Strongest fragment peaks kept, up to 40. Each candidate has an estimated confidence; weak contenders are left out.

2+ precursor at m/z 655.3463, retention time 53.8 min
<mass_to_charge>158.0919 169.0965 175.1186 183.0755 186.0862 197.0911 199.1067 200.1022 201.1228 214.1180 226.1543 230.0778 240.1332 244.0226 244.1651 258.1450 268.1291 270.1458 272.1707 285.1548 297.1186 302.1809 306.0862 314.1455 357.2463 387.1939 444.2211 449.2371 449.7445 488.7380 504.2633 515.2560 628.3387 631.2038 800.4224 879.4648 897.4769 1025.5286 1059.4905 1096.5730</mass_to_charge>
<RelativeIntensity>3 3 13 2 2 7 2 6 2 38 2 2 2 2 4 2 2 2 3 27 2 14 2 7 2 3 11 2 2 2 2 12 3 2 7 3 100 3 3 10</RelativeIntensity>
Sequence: VNAQPTALAGPDR (99%)
PTMs: none; Formula: C55H92N18O19; Precursor error: -0.4 ppm; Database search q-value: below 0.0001; Organism: Ruegeria pomeroyi; Observed mass: 1308.678 Da
Interpreted peaks: y_9 = 897.4769, b_2 = 214.1180, b_3 = 285.1548, y_1 = 175.1186, y_5 = 515.2560, y_4 = 444.2211, y_11 = 1096.5730, b_2-NH3 = 197.0911, internal-NAQ = 314.1455, y_8 = 800.4224, internal-AQ = 200.1022, y_6 = 628.3387, y_10 = 1025.5286, y_1-NH3 = 158.0919, y_3 = 387.1939, y_9-H2O = 879.4648, y_9^2 = 449.2371, y_10-H2O^2 = 504.2633, internal-NA = 186.0862, b_3-NH3 = 268.1291, internal-PTA = 270.1458, internal-PT = 199.1067

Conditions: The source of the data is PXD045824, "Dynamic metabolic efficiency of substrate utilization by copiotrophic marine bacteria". The study's record names Alteromonas macleodii and Ruegeria pomeroyi DSS-3. Conditions of this sample: strain: DSS-3; material: cells; medium: acetate. The proteins underwent trypsin digestion. Spectra from Orbitrap Fusion.